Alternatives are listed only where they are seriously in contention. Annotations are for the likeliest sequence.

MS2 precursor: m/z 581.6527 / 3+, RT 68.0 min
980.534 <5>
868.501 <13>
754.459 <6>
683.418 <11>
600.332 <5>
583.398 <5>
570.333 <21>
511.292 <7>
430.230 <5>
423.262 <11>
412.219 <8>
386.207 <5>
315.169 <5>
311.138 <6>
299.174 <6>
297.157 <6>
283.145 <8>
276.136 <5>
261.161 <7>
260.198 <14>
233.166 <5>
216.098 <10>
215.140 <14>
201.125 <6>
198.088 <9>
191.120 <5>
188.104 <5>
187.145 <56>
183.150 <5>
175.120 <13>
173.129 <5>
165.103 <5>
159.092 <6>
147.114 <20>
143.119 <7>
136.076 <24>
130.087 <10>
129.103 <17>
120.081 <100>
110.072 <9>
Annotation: imm. F 120.081, y1-H2O 129.103, y1-NH3 130.087, imm. Y 136.076, y1 147.114, internal TV-CO 173.129, a2 187.145, internal NT-CO 188.104, internal NT-H2O 198.088, internal TV 201.125, b2 215.140, internal NT 216.098, internal IF-CO 233.166, y2 260.198, internal IF 261.161, internal FQ 276.136, internal FY-CO 283.145, internal NTV-H2O 297.157, internal NAI 299.174, internal FY 311.138, internal NTV 315.169, internal NTVA 386.207, b4-H2O 412.219, y3 423.262, b4 430.230, b5-H2O 511.292, y4 570.333, b6 600.332, y5 683.418, y6 754.459, y7 868.501
Rank 1: TINTVAFQNAIFYLK (99%)
Elemental formula: C83H127N19O22
Calculated mass: 1741.9403 Da
Error: -2.3 ppm
Backbone bonds with an ion: 10 of 14
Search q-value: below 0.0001

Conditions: Proteins were subjected to digestion with trypsin. MS2 fragmentation method: HCD.